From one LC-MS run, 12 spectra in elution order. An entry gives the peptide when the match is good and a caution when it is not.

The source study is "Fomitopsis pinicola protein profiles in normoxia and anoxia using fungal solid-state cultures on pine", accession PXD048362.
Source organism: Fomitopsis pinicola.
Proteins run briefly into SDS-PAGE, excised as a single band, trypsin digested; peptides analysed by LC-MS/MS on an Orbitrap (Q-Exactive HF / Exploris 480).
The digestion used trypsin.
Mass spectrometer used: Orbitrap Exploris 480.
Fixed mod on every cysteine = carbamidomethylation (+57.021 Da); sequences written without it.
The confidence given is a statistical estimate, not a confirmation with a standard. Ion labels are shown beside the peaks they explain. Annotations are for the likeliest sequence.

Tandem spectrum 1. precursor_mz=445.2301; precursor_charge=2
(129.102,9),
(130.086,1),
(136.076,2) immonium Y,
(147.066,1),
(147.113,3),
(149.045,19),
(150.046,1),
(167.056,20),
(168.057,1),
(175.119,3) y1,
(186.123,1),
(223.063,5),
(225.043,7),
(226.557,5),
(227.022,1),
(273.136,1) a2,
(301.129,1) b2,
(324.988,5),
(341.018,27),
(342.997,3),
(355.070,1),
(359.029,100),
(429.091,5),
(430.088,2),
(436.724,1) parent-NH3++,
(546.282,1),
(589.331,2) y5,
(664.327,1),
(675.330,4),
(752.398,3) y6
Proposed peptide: HYTEALR (good, 90%)
Formula: C39H60N12O12; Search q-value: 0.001

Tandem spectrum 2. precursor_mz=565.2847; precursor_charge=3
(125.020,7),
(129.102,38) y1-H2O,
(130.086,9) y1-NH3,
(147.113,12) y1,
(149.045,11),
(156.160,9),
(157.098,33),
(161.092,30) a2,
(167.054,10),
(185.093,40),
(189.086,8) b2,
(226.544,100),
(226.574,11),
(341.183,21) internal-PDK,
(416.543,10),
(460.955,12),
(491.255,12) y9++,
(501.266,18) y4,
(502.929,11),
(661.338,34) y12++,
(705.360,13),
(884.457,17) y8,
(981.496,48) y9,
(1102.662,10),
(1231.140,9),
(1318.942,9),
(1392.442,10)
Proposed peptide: TSPSPDKPPTNAPEQK (good, 90%)
Formula: C72H116N20O27; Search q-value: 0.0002

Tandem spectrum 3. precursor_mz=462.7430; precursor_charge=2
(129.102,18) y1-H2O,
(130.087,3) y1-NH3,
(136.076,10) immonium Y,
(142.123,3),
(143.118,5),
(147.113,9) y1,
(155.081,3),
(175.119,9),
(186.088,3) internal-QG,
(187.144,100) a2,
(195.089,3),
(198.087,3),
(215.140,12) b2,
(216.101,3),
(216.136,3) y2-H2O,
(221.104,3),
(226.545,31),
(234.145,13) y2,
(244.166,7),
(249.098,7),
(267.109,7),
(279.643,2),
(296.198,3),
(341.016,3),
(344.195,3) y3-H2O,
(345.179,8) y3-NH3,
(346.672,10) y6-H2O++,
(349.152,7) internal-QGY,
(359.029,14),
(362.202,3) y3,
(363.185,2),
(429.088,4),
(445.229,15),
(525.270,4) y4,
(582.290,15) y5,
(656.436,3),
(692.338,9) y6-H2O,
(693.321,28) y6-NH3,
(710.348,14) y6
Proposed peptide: TLQGYQSK (firm, 99%)
Formula: C40H65N11O14; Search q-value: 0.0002

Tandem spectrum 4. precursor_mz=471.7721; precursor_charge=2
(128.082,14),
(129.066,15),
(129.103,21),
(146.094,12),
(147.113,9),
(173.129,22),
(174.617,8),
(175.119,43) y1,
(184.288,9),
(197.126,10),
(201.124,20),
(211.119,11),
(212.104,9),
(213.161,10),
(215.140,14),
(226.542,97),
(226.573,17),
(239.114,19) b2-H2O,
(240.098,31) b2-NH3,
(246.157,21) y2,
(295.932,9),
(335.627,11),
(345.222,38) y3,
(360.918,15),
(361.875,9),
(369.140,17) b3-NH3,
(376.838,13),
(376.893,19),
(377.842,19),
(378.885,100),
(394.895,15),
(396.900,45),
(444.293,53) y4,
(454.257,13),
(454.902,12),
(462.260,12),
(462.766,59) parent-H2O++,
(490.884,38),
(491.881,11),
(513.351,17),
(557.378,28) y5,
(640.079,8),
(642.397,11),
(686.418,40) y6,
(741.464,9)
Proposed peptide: QQEIVVAR (firm, 99%)
Formula: C40H71N13O13; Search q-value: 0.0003

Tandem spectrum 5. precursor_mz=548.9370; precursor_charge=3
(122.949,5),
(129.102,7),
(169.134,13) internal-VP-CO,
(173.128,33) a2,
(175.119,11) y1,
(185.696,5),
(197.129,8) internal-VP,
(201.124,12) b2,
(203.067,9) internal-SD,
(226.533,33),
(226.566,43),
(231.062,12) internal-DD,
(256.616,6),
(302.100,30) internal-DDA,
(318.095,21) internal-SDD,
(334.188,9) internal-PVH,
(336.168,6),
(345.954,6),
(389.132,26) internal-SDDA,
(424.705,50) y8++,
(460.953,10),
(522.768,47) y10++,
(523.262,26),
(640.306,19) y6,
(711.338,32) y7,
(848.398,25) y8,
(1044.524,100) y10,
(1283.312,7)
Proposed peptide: LSDDAVPVHASYSAGR (good, 90%)
Formula: C70H109N21O25; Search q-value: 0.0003

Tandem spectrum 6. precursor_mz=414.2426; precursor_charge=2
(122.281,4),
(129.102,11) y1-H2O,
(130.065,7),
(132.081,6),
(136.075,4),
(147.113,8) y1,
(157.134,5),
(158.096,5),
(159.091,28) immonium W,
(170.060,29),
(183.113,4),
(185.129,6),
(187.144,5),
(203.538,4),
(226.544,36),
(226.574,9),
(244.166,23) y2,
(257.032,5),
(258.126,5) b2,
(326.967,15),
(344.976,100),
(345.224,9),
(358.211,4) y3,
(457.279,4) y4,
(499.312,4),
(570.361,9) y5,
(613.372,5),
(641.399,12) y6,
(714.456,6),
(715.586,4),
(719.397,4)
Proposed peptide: WAIVNPK (firm, 99%)
Formula: C40H62N10O9; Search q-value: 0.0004

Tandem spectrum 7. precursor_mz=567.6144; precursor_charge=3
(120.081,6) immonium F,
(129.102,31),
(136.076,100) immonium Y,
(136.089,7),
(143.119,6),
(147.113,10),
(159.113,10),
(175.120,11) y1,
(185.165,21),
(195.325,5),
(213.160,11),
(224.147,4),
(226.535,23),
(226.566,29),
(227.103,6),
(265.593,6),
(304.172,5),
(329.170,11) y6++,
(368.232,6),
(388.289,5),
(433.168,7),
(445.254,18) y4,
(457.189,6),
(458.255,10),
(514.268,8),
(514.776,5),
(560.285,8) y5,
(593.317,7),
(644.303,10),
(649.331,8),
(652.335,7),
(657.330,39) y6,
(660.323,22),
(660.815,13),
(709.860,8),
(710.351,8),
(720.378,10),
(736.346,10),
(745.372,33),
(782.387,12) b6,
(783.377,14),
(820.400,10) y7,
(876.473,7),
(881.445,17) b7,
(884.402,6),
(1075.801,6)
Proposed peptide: KFVDEYVYPDAQAR (good, 90%)
Formula: C78H113N19O24; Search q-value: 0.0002

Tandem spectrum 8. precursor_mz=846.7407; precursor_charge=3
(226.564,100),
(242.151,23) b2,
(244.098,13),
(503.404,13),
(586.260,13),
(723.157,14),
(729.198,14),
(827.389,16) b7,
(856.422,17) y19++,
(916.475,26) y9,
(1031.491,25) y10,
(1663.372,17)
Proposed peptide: IQVNENEPVGQGGGGADGGDANELLK (tentative, 60%)

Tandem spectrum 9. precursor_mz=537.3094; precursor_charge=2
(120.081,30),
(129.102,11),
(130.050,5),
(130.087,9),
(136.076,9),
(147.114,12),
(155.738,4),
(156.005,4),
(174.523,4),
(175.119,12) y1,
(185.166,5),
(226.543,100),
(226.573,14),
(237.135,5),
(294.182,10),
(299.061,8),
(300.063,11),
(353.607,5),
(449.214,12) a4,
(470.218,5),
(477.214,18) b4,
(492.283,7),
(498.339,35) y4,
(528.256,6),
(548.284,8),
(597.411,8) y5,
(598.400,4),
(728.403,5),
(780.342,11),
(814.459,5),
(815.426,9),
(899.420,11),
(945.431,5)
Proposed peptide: [Gln->pyro-Glu]-QIDHVPLIR (good, 90%)
Formula: C49H80N14O13; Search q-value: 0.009

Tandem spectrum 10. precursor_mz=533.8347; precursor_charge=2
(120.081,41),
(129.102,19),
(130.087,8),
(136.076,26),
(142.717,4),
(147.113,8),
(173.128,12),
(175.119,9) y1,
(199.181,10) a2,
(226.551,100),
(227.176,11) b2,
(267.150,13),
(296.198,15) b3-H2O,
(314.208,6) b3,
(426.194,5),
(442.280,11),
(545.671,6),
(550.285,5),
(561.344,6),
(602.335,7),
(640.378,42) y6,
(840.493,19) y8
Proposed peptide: LLSIPAPLSR (good, 90%)
Formula: C49H87N13O13; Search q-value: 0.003

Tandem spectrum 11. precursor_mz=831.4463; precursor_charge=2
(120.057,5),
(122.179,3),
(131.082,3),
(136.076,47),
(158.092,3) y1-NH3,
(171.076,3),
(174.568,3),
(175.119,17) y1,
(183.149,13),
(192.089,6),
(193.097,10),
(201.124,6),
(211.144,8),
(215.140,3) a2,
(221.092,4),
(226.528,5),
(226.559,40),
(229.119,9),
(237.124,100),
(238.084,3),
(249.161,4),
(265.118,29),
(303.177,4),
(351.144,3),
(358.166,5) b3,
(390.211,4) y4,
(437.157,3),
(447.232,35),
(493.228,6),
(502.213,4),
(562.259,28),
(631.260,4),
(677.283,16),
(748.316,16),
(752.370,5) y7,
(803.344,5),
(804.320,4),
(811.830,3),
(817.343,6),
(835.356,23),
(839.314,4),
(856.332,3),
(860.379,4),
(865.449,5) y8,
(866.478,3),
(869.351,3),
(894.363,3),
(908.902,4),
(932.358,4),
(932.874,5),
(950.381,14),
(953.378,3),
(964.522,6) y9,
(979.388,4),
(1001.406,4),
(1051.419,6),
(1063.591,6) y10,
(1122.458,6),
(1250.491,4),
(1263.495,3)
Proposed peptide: LEDLQVVLFNTGASR (good, 90%)
Formula: C73H120N20O24; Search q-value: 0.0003

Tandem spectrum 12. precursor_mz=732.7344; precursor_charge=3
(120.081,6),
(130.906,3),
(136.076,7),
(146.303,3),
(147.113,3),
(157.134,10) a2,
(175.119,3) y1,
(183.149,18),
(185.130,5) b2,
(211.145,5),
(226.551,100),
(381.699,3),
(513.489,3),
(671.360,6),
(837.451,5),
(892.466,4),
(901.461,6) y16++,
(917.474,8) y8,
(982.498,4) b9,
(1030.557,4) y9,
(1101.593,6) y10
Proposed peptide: ALPIEEELSLAIENGKINSR (good, 90%)
Formula: C95H162N26O33; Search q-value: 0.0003